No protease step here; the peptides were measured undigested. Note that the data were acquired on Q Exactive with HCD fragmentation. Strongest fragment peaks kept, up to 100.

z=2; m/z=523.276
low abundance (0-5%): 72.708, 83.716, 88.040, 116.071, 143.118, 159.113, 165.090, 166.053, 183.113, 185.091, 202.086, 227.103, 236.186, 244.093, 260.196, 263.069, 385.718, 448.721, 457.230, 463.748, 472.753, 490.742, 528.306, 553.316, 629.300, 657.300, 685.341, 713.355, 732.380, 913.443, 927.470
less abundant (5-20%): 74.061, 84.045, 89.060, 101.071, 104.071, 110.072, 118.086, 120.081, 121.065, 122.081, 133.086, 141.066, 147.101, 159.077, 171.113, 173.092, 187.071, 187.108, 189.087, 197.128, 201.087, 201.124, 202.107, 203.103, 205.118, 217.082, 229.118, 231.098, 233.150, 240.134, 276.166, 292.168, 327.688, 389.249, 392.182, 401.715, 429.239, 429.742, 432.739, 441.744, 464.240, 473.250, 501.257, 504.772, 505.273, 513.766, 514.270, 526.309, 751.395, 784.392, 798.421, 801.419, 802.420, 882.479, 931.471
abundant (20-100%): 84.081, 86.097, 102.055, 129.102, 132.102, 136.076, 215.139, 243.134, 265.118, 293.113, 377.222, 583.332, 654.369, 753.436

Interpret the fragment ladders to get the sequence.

Precursor m/z 523.276, charge 2+, neutral mass 1044.537 Da.

y ions: C-terminus first, starting mass water plus a proton (19.018):
y2 276.166: +257.148 = a gap (could be E + K, or R + T, in either order)
y3 389.249: +113.083 = L/I
y4 526.309: +137.060 = H
y5 583.332: +57.023 = G
y6 654.369: +71.037 = A
y7 753.436: +99.067 = V
y8 882.479: +129.043 = E
Going from the last y ion to the whole peptide (MH+): 163.07 = Y

b ladder from the N-terminus, baseline proton = 1.007:
b2 293.113: +292.106 = a gap (could be E + Y, in either order)
b3 392.182: +99.069 = V
b ion 657.300: +265.118 = a gap (could be H + Q, in either order)
Remainder from the last b ion to MH+ minus water: 370.23 = residues left unassigned

What the steps support is YEVAGHL<257.148>; they leave the rest open. Each L may be isoleucine.

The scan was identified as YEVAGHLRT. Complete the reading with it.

- RT: calculated 257.149, observed 257.148
Total: 1044.535 Da calculated, 1044.537 Da from the precursor.

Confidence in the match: confident, 99%
Annotation: 276.166 = y(2), 389.249 = y(3), 526.309 = y(4), 583.332 = y(5), 292.168 = y(5) 2+, 654.369 = y(6), 327.688 = y(6) 2+, 753.436 = y(7), 377.222 = y(7) 2+, 882.479 = y(8), 441.744 = y(8) 2+, 293.113 = b(2), 392.182 = b(3), 657.300 = b(6), 463.748 = b(8) 2+, 102.055 = y(1)-H2O, 432.739 = y(8)-H2O 2+, 265.118 = a(2), 629.300 = a(6), 514.270 = prec-H2O 2+, 143.118 = internal VA-CO, 171.113 = internal VA, 201.124 = internal EV-CO, 229.118 = internal EV, 74.061 = imm. T, 84.045 = imm. E-H2O, 86.097 = imm. L/I, 110.072 = imm. H, 136.076 = imm. Y